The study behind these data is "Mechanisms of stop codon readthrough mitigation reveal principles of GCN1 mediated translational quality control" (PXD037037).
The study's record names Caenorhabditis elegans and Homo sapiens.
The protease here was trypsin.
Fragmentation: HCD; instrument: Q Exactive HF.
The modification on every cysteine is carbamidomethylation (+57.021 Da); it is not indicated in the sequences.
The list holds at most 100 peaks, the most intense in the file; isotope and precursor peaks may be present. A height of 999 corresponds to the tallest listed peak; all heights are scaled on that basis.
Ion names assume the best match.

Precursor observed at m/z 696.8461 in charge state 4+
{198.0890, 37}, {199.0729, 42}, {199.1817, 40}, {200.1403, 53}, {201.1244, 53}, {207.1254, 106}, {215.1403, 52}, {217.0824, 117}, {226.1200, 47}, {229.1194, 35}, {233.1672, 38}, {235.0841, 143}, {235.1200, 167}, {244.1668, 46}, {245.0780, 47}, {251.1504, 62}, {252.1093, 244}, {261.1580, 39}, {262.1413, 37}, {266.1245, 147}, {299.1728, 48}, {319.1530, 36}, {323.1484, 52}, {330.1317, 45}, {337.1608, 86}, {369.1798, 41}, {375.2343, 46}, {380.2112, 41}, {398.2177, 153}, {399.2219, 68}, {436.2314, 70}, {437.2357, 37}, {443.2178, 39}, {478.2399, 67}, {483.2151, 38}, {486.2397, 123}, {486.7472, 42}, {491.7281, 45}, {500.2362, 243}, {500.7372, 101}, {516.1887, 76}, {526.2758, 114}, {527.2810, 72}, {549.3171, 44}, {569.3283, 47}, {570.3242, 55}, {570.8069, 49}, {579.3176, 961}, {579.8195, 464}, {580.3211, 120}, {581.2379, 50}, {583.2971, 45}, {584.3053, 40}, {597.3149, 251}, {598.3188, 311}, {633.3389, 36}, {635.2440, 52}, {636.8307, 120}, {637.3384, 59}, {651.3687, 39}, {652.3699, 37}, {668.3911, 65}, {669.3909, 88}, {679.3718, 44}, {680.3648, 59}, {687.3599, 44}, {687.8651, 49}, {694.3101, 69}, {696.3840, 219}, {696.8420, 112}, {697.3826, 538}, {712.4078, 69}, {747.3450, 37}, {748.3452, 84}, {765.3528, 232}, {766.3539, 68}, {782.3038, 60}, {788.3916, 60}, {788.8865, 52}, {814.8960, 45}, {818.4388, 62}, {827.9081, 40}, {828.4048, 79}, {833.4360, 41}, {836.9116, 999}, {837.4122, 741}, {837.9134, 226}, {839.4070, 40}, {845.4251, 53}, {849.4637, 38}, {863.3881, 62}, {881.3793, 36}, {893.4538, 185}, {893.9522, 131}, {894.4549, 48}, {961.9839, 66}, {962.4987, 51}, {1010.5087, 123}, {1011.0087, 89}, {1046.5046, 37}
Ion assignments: y15++ 836.9116, y10++ 579.3176, y15++ isotope 837.4122, y10++ isotope 579.8195, b2 252.1093, b9++ 500.2362, b7 765.3528, y15++ 2nd isotope 837.9134, y16++ 893.4538, internal PH 235.1200, b2-NH3 235.0841, y16++ isotope 893.9522, y18++ 1010.5087, y11++ 636.8307, y10++ 2nd isotope 580.3211, internal SE 217.0824, p++++ 696.8420, internal PH-CO 207.1254, b9++ isotope 500.7372, y18++ isotope 1011.0087, b14-NH3++ 748.3452, y15-NH3++ 828.4048, b6 694.3101, internal LPTS 399.2219, b7 isotope 766.3539, y17++ 961.9839, internal HL 251.1504, y14++ 788.3916, y11++ isotope 637.3384, internal LS 201.1244, y14++ isotope 788.8865, b3 323.1484, b5 581.2379, y10-NH3++ 570.8069, y16++ 2nd isotope 894.4549, y3 375.2343, internal AEE 330.1317, b9-NH3++ 491.7281, internal SE-H2O 199.0729, y7 833.4360, y15-H2O++ 827.9081, b7-H2O 747.3450, internal PHLPTS 633.3389
Ranked matches:
1) NHAEELAPHLPTSDDPARELSETVR [99%]
Modified residues: none
Calculated mass: 2783.3474 Da
Error: +2.8 ppm
Cleavages seen: 13 of 24